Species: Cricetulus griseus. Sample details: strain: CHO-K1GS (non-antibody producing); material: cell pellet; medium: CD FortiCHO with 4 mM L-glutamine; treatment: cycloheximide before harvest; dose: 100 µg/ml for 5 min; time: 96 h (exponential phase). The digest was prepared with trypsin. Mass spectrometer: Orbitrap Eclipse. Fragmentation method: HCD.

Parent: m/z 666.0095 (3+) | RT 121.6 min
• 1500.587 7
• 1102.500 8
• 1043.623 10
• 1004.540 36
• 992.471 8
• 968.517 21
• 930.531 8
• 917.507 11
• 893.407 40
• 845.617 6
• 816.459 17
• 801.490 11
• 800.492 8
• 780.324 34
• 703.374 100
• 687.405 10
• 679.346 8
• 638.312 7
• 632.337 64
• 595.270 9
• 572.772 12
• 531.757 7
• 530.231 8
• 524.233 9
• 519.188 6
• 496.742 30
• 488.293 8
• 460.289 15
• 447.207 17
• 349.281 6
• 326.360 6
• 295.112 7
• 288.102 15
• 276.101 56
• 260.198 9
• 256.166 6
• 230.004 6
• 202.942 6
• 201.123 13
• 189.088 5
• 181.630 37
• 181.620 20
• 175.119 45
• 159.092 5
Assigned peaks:
  175.119 y1 +R
  460.289 y4 +VVS
  632.337 y6 +GD
  703.374 y7 +A
  816.459 y8 +I
  917.507 y9 +T
  1004.540 y10 +S
  295.112 b2 +FM[Oxidation]
  780.324 b7
  893.407 b8 +L
  992.471 b9 +V
  189.088 internal ST
  256.166 internal IAA
Putative peptide: FM[Oxidation]DDIAALVSTIAGDVVSR (very strong)
Mods: oxidation on M2; Elemental formula: C86H142N22O30S; Theoretical neutral mass: 1994.9983 Da; Backbone bonds with an ion: 10 of 18; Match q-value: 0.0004; Source protein: Dedicator of cytokinesis 7 (Dock7, A0A8C2MF64); Residues whose order the peaks leave open: F1-M2, D3-A7, G14-D15, V16-S18